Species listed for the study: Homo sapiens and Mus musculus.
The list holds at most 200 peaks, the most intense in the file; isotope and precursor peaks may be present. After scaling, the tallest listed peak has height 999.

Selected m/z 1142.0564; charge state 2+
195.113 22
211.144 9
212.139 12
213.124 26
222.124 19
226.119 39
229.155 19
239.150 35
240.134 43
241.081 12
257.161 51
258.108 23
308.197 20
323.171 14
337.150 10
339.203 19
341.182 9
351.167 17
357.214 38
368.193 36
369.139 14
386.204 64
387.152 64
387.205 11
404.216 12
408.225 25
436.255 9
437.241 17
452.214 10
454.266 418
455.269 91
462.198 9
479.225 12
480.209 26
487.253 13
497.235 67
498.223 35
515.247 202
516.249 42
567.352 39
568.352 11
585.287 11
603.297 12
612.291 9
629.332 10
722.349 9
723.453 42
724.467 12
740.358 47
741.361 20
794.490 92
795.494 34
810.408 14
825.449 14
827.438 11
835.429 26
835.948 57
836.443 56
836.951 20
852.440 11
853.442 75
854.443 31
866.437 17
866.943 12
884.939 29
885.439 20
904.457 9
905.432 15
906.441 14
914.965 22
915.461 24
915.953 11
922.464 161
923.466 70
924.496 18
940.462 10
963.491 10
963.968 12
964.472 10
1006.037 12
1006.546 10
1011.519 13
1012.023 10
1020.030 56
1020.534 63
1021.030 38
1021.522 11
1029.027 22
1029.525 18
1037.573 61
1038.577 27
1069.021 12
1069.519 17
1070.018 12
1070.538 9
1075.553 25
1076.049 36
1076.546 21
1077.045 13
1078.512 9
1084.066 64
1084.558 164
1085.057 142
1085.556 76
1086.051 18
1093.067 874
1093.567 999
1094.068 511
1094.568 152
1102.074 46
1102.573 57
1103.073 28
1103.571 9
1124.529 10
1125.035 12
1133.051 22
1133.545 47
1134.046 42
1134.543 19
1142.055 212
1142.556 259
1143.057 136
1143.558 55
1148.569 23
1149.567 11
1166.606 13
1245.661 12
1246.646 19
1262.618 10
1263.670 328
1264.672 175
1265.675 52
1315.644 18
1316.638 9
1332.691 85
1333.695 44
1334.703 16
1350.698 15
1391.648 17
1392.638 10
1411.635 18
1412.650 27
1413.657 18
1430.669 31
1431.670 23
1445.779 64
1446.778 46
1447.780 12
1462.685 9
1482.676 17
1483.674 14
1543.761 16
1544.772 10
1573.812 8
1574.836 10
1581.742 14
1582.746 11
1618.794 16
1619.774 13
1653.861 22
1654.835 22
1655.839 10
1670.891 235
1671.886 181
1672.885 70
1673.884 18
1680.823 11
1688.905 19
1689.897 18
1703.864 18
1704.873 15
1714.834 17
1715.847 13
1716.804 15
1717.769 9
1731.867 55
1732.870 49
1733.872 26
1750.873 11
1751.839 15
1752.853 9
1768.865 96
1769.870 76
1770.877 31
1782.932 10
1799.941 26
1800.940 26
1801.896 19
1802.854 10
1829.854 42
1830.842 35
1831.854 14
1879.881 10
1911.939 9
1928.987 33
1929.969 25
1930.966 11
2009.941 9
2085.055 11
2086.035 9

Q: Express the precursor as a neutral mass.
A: Mass (neutral) 2282.098 Da, computed as (m/z − 1.00728) × 2.

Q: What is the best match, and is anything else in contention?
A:
1. KQEEPQLS(+79.97)PENEARLPPLQ (99%)

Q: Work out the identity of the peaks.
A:
1093.567 precursor-H3PO4++ 13C
1093.067 precursor-H3PO4++
1094.068 precursor-H3PO4++ 13C2
454.266 y4
1263.670 y11
1142.556 precursor++ 13C
1670.891 y15-H3PO4
1142.055 precursor++
515.247 b4
1671.886 y15-H3PO4 13C
1264.672 y11 13C
922.464 b8-H3PO4
1094.568 precursor-H3PO4++ 13C3
1143.057 precursor++ 13C2
1768.865 y15
794.490 y7
455.269 y4 13C
1332.691 y12-H3PO4
1769.870 y15 13C
853.442 b7
1672.885 y15-H3PO4 13C2
923.466 b8-H3PO4 13C
497.235 b4-H2O
386.204 b3
387.152 int(QEE)
1445.779 y13-H3PO4
1020.534 b18-H3PO4++ 13C
1037.573 y9
835.948 y15-H3PO4++
1020.030 b18-H3PO4++
836.443 y15-H3PO4++ 13C
1143.558 precursor++ 13C3
1731.867 b15-H3PO4
1265.675 y11 13C2
257.161 b2
1732.870 b15-H3PO4 13C
1133.545 precursor-NH3++
740.358 b6
1446.778 y13-H3PO4 13C
1333.695 y12-H3PO4 13C
240.134 b2-NH3
1829.854 b15
516.249 b4 13C
723.453 y6
1134.046 precursor-NH3++ 13C
567.352 y5
226.119 int(PQ)
1021.030 b18-H3PO4++ 13C2
357.214 y3
368.193 b3-H2O
1830.842 b15 13C
239.150 b2-H2O
498.223 b4-NH3
795.494 y7 13C
1928.987 y17-H3PO4
1770.877 y15 13C2
854.443 b7 13C
1430.669 y12
884.939 y15++
1412.650 y12-H2O
1038.577 y9 13C
1799.941 y16-H3PO4
1733.872 b15-H3PO4 13C2
835.429 b7-H2O
1800.940 y16-H3PO4 13C
1929.969 y17-H3PO4 13C
915.461 b16-H3PO4++ 13C
258.108 int(QE)
1431.670 y12 13C
1148.569 b10-H3PO4
195.113 int(PP)
1029.027 y18-H3PO4++
914.965 b16-H3PO4++
1133.051 precursor-H2O++
836.951 y15-H3PO4++ 13C2
308.197 int(LPP)
741.361 b6 13C
885.439 y15++ 13C
339.203 y3-H2O
1134.543 precursor-NH3++ 13C2
1246.646 y11-NH3
1029.525 y18-H3PO4++ 13C
1413.657 y12-H2O 13C
1673.884 y15-H3PO4 13C3
1069.519 b18++ 13C
866.437 b15-H3PO4++
437.241 y4-NH3
1391.648 b12-H3PO4
1543.761 y13
1334.703 y12-H3PO4 13C2
1618.794 b14-H3PO4
1751.839 y15-NH3
369.139 int(QEE-H2O)
825.449 a7
1831.854 b15 13C2
487.253 a4
1619.774 b14-H3PO4 13C
1245.661 y11-H2O
1447.780 y13-H3PO4 13C2
1069.021 b18++
866.943 b15-H3PO4++ 13C
724.467 y6 13C
1070.018 b18++ 13C2
915.953 b16-H3PO4++ 13C2
1149.567 b10-H3PO4 13C
387.205 b3 13C
568.352 y5 13C
1930.966 y17-H3PO4 13C2
1021.522 b18-H3PO4++ 13C3
963.491 b17-H3PO4++
1392.638 b12-H3PO4 13C
1544.772 y13 13C
1070.538 b18++ 13C3
2009.941 y17-NH3
211.144 int(LP)
1462.685 b13-H3PO4
1752.853 y15-NH3 13C
436.255 y4-H2O
722.349 b6-H2O

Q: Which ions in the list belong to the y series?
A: y3, y4, y5, y6, y7, y9, y11, y12, y13 and y15.

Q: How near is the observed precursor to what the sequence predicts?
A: Theory gives m/z 1142.0545; the error is then +1.7 ppm.

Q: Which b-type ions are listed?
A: b2, b3, b4, b6, b7, b15 and b18.